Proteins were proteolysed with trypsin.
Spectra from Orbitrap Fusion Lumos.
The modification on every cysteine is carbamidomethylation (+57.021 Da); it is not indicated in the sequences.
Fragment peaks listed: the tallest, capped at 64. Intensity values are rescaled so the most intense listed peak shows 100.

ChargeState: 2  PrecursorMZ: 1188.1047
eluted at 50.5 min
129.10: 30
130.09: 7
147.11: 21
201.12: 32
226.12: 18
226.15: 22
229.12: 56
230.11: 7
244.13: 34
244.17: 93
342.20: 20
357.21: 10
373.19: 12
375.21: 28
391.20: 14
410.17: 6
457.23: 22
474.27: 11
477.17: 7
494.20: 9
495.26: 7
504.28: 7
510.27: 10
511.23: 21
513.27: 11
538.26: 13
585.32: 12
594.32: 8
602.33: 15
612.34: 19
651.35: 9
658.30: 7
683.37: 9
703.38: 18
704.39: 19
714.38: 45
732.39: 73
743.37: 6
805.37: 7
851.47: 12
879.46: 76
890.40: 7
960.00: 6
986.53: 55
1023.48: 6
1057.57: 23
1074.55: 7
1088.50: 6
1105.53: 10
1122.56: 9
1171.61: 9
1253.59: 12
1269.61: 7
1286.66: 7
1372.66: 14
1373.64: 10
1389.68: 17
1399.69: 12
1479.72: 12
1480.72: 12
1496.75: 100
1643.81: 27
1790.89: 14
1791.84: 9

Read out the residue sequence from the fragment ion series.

The precursor at m/z 1188.1047, charge 2+, has a neutral mass of 2374.195 Da.

y ions in order from the C-terminus, measured from water plus a proton (19.018):
y1 147.11: +128.09 = K
y2 244.17: +97.06 = P
y3 375.21: +131.04 = M
y4 474.27: +99.06 = V
y? 602.33: +128.06 = a gap that may be Q, or A + G (this step gives no order)
y? 703.38: +101.05 = T
y? 986.53: +283.15 = a gap that may be P + W (this step gives no order)
y? 1057.57: +71.04 = A
y? 1171.61: +114.04 = N
y? 1399.69: +228.08 = a gap that may be M + P, or N + N (this step gives no order)
y? 1496.75: +97.06 = P
y? 1643.81: +147.06 = F
y? 1790.89: +147.08 = F
What is left from the last y ion to MH+: 584.31 = a gap that this step does not resolve

We read the b series from the N-terminus, starting from a proton (1.007):
b2 229.12: +228.11 = a gap that may be D + L/I, or E + V, or M + P (this step gives no order)
b3 342.20: +113.08 = L/I
b4 457.23: +115.03 = D
b5 585.32: +128.09 = K
b6 732.39: +147.07 = F
b7 879.46: +147.07 = F
b? 1389.68: +510.22 = a gap that this step does not resolve

These singly charged ions give only part of the sequence: {228.11}LDKFFP{228.08}NA{283.15}T{128.06}VMPK. Each L may be isoleucine.

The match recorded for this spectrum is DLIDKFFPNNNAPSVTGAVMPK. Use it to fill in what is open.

The gap of 228.11 is DL, calculated 228.111.
The gap of 228.08 is NN, calculated 228.086.
The gap of 283.15 is PSV, calculated 283.153.
The gap of 128.06 is GA, calculated 128.059.
Calculated mass 2374.199 Da; observed 2374.195 Da.

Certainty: 99%
Explained peaks: 1496.75 (y15), 244.17 (y2), 879.46 (b7), 732.39 (b6), 229.12 (b2), 986.53 (y10), 714.38 (b6-H2O), 244.13 (internal-DK), 201.12 (a2), 129.10 (y1-H2O), 375.21 (y3), 1643.81 (y16), 1057.57 (y11), 226.15 (y2-H2O), 457.23 (b4), 147.11 (y1), 511.23 (internal-PNNNA), 342.20 (b3), 704.39 (a6), 703.38 (y7), 1389.68 (b12), 602.33 (y6), 1372.66 (b12-NH3), 391.20 (internal-DKF), 1790.89 (y17), 538.26 (internal-DKFF), 1399.69 (y14), 1480.72 (y15-NH3 isotope), 585.32 (b5), 1479.72 (y15-NH3), 851.47 (a7), 513.27 (internal-PSVTGA), 474.27 (y4), 357.21 (internal-IDK), 1171.61 (y12), 504.28 (internal-IDKF), 130.09 (y1-NH3), 230.11 (internal-TGA), 960.00 (y18^2)